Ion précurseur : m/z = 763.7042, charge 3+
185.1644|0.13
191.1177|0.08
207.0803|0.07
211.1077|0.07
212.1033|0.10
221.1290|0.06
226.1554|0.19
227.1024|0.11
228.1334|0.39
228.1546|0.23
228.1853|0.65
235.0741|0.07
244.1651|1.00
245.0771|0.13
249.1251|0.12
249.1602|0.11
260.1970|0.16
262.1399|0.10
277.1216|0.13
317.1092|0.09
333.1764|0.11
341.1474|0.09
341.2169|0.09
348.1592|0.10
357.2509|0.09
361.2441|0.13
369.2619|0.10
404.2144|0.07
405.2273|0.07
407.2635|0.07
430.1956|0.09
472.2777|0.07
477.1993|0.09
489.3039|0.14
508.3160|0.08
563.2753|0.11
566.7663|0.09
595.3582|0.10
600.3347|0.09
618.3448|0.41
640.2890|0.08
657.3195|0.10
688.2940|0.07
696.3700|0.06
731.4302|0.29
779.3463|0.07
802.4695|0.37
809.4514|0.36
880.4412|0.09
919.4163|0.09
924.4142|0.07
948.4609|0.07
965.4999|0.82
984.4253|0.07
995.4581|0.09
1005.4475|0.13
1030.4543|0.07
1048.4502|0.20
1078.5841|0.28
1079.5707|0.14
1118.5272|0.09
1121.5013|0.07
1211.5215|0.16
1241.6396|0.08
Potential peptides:
* VQLSNDFDEYIM(+31.99)AIEQTIK (confidence 90%)
Modifications: dioxidation on M12; Elemental formula: C100H157N23O36S; Calculated monoisotopic mass: 2288.0882 Da; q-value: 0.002; Species: Homo sapiens; Neutral mass: 2288.091 Da
Fragment ions:
- y2, 260.1970
- y3, 361.2441
- y4, 489.3039
- y5, 618.3448
- y6, 731.4302
- y7, 802.4695
- y8, 965.4999
- y9, 1078.5841
- y10, 1241.6396
- b2, 228.1334
- b3, 341.2169
- b6, 657.3195
- b8, 919.4163
- b9, 1048.4502
- b10, 1211.5215
- y4-17, 472.2777
- y5-18, 600.3347
- y8-17, 948.4609
- b2-17, 211.1077
- b6-17, 640.2890
- b9-18, 1030.4543
- internal M(+31.99)A-28, 207.0803
- internal M(+31.99)A, 235.0741
- internal DE, 245.0771
- internal IM(+31.99)-28, 249.1251
- internal IM(+31.99), 277.1216
- internal SND, 317.1092
- internal IM(+31.99)A, 348.1592
- internal LSND, 430.1956
- internal M(+31.99)AIE, 477.1993

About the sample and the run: Source organism: Homo sapiens. Digest: trypsin. Fragmentation was carried out by HCD.